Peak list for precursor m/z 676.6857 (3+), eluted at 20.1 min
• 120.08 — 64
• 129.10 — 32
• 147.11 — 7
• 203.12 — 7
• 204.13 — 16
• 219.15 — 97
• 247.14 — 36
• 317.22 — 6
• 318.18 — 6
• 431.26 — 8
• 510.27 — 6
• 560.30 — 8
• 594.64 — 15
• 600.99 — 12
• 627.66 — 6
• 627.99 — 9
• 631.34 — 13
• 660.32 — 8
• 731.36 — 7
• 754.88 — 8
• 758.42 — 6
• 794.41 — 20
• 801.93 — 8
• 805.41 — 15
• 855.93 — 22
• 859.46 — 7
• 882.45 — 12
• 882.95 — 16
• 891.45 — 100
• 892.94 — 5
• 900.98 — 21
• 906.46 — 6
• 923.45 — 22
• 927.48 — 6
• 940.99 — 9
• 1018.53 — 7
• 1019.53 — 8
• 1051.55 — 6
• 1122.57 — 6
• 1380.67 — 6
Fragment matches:
147.11 y1
204.13 y2
317.22 y3
431.26 y4
560.30 y5
631.34 y6
794.41 y7
923.45 y8
1051.55 y9
1122.57 y10
1380.67 y12
754.88 y13++
805.41 y14++
855.93 y15++
891.45 y16++
594.64 y16+++
940.99 y17++
627.66 y17+++
247.14 b2
318.18 b3
906.46 b8
129.10 y1-H2O
882.45 y16-H2O++
882.95 y16-NH3++
219.15 a2
120.08 imm(F)
627.99 y17+++ 13C
Match: FVATTKEEAKEYAENLGK
Estimated probability: 99%
Alternatives: -
Calculated monoisotopic mass: 2027.0211 Da; Bonds covered: 16 of 17; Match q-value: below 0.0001; Order taken from the database: none

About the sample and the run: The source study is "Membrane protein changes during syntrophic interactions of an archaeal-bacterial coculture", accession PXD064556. Organisms in this study: Nitratidesulfovibrio vulgaris str. Hildenborough and Methanococcus maripaludis S2. Conditions of this sample: treatment: monoculture; material: whole cells; medium: CCMA medium, anaerobic, 37 °C; time: stationary phase. The digest was prepared with trypsin. MS instrument: Orbitrap Exploris 480 | fragmentation: HCD.